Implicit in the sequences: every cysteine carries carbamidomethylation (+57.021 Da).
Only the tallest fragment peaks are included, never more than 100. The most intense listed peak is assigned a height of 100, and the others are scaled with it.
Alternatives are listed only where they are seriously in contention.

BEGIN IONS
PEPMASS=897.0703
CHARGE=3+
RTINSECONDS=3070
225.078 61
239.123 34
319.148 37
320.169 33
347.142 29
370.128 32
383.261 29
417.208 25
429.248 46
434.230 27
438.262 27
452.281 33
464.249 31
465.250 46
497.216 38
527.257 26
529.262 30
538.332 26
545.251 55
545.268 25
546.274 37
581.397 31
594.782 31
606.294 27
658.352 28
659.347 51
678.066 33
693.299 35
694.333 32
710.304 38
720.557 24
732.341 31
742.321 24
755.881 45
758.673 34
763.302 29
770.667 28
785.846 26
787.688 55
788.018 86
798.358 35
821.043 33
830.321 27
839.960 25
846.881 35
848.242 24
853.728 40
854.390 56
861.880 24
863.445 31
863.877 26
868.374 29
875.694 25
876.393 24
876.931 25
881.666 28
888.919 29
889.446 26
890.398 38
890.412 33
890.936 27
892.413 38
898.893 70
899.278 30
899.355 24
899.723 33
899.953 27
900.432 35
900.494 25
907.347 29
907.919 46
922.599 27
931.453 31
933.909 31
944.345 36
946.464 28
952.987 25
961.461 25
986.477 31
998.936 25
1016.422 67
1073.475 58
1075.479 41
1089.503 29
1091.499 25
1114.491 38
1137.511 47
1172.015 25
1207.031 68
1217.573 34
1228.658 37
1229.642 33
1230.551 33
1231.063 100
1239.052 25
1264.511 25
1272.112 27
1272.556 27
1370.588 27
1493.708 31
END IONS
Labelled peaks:
  347.142 y_6-NH3++
  417.208 b_4
  464.249 y_4
  527.257 b_5-H2O
  545.251 y_9++
  545.268 b_5
  594.782 y_10++
  658.352 b_6
  710.304 y_6
  742.321 b_14-H2O++
  861.880 y_15++
  933.909 b_17++
  1016.422 y_18++
  1089.503 y_9
  1172.015 y_21-NH3++
  1370.588 b_13
Sequence: MVVSQIDGHMSGQMVEHLMN[+0.9840]SVMK
Assignment confidence: moderate

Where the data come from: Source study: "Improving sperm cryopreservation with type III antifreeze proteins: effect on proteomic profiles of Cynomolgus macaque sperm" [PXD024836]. Conditions of this sample: organism: Macaca fascicularis; material: sperm. Peptides were generated by digestion with trypsin. What were the spectra measured on? timsTOF Pro.